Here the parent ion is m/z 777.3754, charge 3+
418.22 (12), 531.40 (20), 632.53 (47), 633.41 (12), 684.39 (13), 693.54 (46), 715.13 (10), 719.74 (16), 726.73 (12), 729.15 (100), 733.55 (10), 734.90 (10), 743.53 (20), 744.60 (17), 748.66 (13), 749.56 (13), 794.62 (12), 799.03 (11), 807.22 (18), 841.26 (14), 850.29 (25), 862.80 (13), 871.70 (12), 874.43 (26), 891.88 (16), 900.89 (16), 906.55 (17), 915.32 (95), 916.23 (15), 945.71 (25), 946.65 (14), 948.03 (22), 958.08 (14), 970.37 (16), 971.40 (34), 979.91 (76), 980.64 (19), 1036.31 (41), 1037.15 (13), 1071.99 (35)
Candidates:
  TSALESEVESHSQALETLNER - 99%
Elemental formula: C95H156N28O40
Calculated monoisotopic mass: 2329.1034 Da
Bonds covered: 11 of 20
Precursor neutral mass: 2329.104 Da
Residues whose order the peaks leave open: T1-S2, V8-Q13, L15-E16, N19-R21
Assigned peaks:
- b14^2+, 729.15
- y16^2+, 915.32
- y17^2+, 979.91
- y5, 632.53
- y18^2+, 1036.31
- y19^2+, 1071.99
- y7, 874.43
- b16^2+, 850.29
- y8, 945.71
- y4, 531.40
- y6-H2O, 743.53
- y14^2+, 807.22
- b17^2+, 900.89
- y15^2+, 871.70
- y3, 418.22
- y5 isotope, 633.41
- y19^3+, 715.13

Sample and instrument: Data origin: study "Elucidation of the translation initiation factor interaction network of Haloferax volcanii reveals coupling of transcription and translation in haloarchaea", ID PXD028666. The sample is from Haloferax volcanii. The study maps the protein-protein interaction network of archaeal translation initiation factors and RNA polymerase subunits in Haloferax volcanii. N-terminally His6-tagged baits were overproduced in deletion or wild-type strains, affinity isolated under high salt, and co-isolated proteins identified by LC-MS/MS, with DHFR-overproducing and empty-vector strains as negative controls, in three biological replicates. Peptides were produced with trypsin as the protease. Spectra were acquired by CID fragmentation; the instrument was LTQ Orbitrap Velos. The fragment scans are low resolution (about ±0.5 m/z).